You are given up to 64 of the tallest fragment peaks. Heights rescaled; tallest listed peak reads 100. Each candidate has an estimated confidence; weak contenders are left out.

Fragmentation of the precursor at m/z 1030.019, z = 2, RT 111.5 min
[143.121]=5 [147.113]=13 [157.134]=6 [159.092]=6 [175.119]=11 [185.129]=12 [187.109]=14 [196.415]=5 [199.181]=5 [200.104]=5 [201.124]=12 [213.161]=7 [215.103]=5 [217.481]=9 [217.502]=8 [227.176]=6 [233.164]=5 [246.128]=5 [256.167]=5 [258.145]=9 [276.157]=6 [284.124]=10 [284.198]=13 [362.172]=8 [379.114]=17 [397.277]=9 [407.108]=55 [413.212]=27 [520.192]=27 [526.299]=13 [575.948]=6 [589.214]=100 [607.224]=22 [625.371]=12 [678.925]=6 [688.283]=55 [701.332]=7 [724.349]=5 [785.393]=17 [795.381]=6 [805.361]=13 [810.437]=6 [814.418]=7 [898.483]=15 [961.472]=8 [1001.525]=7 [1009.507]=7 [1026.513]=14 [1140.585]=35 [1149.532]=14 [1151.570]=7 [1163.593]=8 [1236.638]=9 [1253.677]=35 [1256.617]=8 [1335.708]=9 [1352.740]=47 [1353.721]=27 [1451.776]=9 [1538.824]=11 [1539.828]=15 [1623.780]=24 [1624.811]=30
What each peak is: y11 (1352.740) | y9 (1140.585) | y10 (1253.677) | y3 (413.212) | y6 (785.393) | y7 (898.483) | y13 M+1 (1539.828) | y1 (147.113) | y4 (526.299) | y5 (625.371) | y13 (1538.824) | y2-H2O (258.145) | y11-NH3 (1335.708) | y12 (1451.776) | y10-NH3 (1236.638) | y8-NH3 (1009.507) | y2 (276.157)
ID: EDYLSVVLNQLC[Carbamidomethyl]VLHEK, probable
PTMs: carbamidomethylation on C12 | Molecular formula: C91H147N23O29S | Monoisotopic mass: 2058.0456 Da | Intensity explained: 31% | Cleavages seen: 12 of 16 | Protein's organism: Homo sapiens | Observed mass: 2058.023 Da | Cleavage: one end was not made by the enzyme | Order not fixed by the main ion series: E1-L4, N9-Q10

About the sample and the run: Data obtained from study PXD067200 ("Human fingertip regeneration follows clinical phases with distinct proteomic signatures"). Species sampled: Homo sapiens. The sample: material: wound fluid; clinical group: fingertip amputation wound; treatment: silicone finger cap. Cleaved with trypsin. Note that the instrument was Q Exactive HF.